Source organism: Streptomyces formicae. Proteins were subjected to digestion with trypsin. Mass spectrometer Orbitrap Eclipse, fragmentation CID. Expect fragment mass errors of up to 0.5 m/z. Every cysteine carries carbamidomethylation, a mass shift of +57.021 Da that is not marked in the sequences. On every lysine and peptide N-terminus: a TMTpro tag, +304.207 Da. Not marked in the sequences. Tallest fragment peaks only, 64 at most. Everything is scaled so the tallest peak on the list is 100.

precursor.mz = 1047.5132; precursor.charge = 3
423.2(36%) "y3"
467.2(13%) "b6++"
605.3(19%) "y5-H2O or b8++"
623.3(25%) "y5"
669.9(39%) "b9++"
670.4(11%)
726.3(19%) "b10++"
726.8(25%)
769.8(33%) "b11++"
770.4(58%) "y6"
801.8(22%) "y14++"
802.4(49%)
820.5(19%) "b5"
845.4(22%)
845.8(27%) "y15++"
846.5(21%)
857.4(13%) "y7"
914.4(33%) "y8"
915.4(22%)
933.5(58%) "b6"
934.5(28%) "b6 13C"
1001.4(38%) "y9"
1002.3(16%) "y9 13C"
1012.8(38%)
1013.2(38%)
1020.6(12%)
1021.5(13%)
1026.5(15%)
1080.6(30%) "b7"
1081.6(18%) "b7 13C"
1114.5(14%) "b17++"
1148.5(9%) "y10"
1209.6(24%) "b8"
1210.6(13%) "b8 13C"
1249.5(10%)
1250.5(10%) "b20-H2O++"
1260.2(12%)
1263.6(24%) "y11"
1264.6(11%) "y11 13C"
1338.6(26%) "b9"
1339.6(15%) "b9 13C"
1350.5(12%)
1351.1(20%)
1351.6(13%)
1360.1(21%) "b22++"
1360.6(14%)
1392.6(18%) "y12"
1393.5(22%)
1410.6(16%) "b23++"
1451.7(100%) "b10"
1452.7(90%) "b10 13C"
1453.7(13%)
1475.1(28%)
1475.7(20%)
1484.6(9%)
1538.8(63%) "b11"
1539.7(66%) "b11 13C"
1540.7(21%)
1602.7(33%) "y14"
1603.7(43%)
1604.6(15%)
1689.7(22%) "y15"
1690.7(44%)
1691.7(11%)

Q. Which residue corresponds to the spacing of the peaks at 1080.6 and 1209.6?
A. Subtraction gives 129.0, which matches the residue mass of glutamate (E) (129.0).

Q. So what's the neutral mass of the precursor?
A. 3139.518 Da, which is the difference m/z − 1.00728 multiplied by 3.

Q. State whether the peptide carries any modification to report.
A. Yes. To be listed: oxidation on M20.

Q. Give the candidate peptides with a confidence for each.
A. SGLEEIFEEISPIEDFSGSM(+15.99)SLTFR, 99%

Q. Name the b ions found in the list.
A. b5, b6, b7, b8, b9, b10, b11, b17, b22 and b23.

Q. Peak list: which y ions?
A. y3, y5, y6, y7, y8, y9, y10, y11, y12, y14 and y15.

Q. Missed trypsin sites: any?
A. None were missed.

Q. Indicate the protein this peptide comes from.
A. DNA-directed RNA polymerase subunit beta (rpoB, A0A291QE99), residues 72 to 96.